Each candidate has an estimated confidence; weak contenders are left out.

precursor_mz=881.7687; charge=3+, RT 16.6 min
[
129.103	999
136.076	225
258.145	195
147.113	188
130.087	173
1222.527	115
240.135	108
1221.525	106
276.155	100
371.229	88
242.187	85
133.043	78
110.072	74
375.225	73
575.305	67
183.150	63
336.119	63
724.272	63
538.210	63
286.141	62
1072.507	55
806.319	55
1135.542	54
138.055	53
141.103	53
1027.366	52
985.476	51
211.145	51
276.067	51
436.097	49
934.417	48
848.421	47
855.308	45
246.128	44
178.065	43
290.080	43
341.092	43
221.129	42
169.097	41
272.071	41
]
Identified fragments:
  147.113 y1
  276.155 y2
  375.225 y3
  575.305 y5
  848.421 y7
  985.476 y8
  1072.507 y9
  242.187 b2
  371.229 b3
  806.319 b6
  934.417 b7
  129.103 y1-H2O
  130.087 y1-NH3
  258.145 y2-H2O
  436.097 int C[+57.0215]C[+57.0215]D
  110.072 H immonium
  133.043 C(cam) immonium
Rank 1: LKEC[+57.0215]C[+57.0215]DKPLLEK[+57.0215]SHC[+57.0215]IAEVEK
Estimated confidence: medium
Close rivals: LKEC[+57.0215]C[+57.0215]DK[+57.0215]PLLEKSHC[+57.0215]IAEVEK - very low
Too few site-determining ions to place the modification firmly.

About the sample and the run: Sample origin: Homo sapiens. Proteins were subjected to digestion with trypsin. Fragmentation: HCD; instrument: Q Exactive.